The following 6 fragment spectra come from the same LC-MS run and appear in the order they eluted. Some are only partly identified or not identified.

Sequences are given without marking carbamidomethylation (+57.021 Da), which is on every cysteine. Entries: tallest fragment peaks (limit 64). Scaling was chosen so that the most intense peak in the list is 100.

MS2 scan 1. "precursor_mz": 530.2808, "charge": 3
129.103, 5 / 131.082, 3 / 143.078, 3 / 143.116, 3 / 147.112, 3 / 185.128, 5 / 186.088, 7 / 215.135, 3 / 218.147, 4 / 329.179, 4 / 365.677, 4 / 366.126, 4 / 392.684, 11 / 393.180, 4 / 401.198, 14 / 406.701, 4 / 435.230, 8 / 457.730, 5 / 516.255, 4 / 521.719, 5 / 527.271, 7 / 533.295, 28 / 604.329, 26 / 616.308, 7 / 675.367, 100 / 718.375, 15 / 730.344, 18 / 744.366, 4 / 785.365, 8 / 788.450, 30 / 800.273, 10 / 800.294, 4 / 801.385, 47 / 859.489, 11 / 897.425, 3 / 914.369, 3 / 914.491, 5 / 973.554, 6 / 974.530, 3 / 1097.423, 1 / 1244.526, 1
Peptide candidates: unknown

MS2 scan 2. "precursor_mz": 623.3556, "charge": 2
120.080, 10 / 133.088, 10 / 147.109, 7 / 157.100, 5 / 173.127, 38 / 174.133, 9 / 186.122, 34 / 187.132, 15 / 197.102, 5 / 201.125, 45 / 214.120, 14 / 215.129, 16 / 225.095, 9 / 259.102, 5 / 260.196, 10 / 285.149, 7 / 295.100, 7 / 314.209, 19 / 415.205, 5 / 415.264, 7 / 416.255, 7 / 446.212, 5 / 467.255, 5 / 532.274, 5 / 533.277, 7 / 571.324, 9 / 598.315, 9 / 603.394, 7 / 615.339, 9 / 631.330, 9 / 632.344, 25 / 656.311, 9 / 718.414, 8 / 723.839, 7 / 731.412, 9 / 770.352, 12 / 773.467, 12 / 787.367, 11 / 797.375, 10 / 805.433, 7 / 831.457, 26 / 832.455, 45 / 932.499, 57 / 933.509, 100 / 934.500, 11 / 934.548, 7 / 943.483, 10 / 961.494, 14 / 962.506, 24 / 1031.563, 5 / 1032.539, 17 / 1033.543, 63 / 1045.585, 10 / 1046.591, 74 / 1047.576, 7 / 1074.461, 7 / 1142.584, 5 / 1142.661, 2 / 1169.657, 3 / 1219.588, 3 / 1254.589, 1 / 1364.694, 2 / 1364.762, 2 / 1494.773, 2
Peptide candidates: {"SLITNDGATILK": "55%"}
Interpreted peaks: 932.50 = y9 | 201.13 = b2 | 173.13 = a2 | 831.46 = y8 | 314.21 = b3 | 260.20 = y2 | 1045.59 = y10 | 571.32 = y11-NH3 2+

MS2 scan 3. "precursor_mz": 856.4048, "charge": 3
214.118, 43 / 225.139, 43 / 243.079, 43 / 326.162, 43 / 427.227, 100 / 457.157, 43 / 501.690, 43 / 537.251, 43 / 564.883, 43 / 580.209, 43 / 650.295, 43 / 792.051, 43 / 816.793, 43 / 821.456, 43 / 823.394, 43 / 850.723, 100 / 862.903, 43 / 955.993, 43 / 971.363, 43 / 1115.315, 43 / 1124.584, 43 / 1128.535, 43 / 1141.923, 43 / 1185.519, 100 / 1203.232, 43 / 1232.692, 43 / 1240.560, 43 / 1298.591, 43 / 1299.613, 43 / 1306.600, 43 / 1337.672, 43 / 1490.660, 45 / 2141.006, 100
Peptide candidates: no confident match

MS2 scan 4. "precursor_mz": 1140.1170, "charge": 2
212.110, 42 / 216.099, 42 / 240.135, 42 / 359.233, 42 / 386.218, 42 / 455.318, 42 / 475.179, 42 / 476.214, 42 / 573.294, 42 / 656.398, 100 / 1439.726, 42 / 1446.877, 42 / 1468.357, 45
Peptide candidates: {"TVISGDPNLDLDQVGVPISIAR": "45%"}
Interpreted peaks: 656.40 = y6 | 573.29 = b6

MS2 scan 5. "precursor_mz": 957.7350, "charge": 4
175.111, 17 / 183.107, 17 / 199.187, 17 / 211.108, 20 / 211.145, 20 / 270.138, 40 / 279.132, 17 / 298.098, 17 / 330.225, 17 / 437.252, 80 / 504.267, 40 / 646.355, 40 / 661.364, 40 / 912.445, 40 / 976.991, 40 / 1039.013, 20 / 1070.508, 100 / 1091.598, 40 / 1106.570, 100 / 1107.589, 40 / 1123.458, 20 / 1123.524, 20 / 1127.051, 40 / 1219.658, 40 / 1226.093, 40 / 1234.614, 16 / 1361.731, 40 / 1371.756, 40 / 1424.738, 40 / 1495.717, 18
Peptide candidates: {"SLVHPGEMVGVIAAQSIGEPATQMTLNTFHYAGVSSK": "60%"}
Interpreted peaks: 1106.57 = b11 | 437.25 = b4 | 976.99 = y18 2+ | 1219.66 = b12 | 1361.73 = b14 | 1424.74 = y13

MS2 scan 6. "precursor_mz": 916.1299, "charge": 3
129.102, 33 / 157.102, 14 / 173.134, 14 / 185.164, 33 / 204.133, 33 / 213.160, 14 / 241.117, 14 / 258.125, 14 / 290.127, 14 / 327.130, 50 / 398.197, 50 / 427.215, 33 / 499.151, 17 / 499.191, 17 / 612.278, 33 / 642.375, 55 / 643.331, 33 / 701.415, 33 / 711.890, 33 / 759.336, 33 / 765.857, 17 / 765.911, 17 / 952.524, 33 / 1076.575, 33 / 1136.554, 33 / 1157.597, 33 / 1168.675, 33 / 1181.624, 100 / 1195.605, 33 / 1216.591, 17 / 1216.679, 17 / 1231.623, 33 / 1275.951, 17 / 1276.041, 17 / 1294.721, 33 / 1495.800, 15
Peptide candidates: {"(pyro)-QTNVQGGEAGGITQQIGATYFPVDAIK": "60%"}
Interpreted peaks: 1181.62 = y11 | 642.38 = y6 | 327.13 = b3 | 129.10 = y1-H2O | 711.89 = y13 2+ | 952.52 = y8 | 1294.72 = y12

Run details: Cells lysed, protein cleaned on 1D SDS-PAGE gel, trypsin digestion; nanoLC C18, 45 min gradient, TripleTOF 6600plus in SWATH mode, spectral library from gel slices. The proteins had been digested by trypsin. Spectra from TripleTOF 6600+.